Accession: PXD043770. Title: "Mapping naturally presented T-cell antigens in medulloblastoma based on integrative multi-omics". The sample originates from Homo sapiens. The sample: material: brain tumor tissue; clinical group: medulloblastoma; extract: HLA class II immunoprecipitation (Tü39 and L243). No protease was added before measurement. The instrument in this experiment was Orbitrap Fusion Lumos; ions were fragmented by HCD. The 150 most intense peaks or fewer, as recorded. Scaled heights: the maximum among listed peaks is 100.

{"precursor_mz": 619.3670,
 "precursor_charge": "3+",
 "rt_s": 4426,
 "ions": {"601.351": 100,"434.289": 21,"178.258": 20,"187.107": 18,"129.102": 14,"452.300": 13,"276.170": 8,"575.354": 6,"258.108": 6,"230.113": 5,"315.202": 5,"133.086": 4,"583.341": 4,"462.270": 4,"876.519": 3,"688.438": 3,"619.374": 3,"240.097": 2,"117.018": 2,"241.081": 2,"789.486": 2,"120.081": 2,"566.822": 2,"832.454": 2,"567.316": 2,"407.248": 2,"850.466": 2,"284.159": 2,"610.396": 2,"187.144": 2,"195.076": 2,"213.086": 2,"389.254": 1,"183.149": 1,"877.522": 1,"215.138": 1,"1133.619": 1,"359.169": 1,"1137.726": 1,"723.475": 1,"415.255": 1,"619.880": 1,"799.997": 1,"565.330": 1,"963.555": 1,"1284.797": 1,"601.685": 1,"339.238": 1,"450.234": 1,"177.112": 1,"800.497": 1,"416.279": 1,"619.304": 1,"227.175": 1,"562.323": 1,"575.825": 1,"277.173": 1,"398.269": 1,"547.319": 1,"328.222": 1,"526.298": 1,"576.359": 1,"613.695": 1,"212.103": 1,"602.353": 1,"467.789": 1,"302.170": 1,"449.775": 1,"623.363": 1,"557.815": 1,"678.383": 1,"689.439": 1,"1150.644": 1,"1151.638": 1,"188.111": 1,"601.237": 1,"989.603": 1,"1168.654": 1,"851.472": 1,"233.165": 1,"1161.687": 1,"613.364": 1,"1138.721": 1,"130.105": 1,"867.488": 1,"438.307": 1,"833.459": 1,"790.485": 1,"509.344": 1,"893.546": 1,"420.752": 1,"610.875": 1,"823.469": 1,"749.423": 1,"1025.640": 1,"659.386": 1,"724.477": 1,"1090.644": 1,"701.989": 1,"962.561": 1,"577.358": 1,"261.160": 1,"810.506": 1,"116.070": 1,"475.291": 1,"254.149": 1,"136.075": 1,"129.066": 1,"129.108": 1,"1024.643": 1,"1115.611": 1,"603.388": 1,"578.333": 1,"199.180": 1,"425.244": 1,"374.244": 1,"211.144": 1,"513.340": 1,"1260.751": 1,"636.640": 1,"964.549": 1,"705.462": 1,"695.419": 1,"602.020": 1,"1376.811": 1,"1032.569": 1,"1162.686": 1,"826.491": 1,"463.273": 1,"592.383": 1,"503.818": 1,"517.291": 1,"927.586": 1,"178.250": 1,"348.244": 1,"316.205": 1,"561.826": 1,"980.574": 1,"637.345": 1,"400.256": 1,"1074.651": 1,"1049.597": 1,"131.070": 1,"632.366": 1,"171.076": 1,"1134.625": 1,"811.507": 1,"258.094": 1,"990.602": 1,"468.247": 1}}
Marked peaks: 187.107 is y2+, 315.202 is y3+, 462.270 is y4+, 575.354 is y5+, 688.438 is y6+, 789.486 is y7+, 876.519 is y8+, 989.603 is y9+, 1090.644 is y10+, 1161.687 is y11+, 1260.751 is y12+, 799.997 is y15++, 258.108 is b2+, 468.247 is b4+, 867.488 is b8+, 980.574 is b9+, 1168.654 is b11+, 240.097 is b2-H2O+, 241.081 is b2-NH3+, 450.234 is b4-H2O+, 578.333 is b5-H2O+, 678.383 is b6-NH3+, 749.423 is b7-NH3+, 850.466 is b8-NH3+, 425.244 is b8-H2O++, 962.561 is b9-H2O+, 963.555 is b9-NH3+, 1049.597 is b10-H2O+, 1150.644 is b11-H2O+, 575.825 is b11-H2O++, 632.366 is b12-H2O++, 1376.811 is b13-H2O+, 826.491 is b15-H2O++, 230.113 is a2+, 613.364 is precursor-H2O+++, 284.159 is internal TLS-H2O, 302.170 is internal TLS, 328.222 is internal TLL, 339.238 is internal PIK, 374.244 is internal LLF, 389.254 is internal LFK, 400.256 is internal KVAT, 415.255 is internal LSTL, 438.307 is internal PIKV, 475.291 is internal TLLF, 509.344 is internal PIKVA, 610.396 is internal PIKVAT, 120.081 is immonium F, 188.111 is y2+ isotope, 316.205 is y3+ isotope, 463.273 is y4+ isotope, 576.359 is y5+ isotope, 577.358 is y5+ 2nd isotope, 613.695 is precursor-H2O+++ isotope, 689.439 is y6+ isotope, 790.485 is y7+ isotope, 800.497 is y15++ isotope, 851.472 is b8-NH3+ isotope, 877.522 is y8+ isotope, 990.602 is y9+ isotope, 1151.638 is b11-H2O+ isotope, 1162.686 is y11+ isotope
Best hit: QEPIKVATLSTLLFKPA 0.99
Modifications: none; Precursor error: -1.5 ppm; Matched intensity: 28%; Bonds covered: 13 of 16; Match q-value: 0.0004; Neutral mass: 1855.079 Da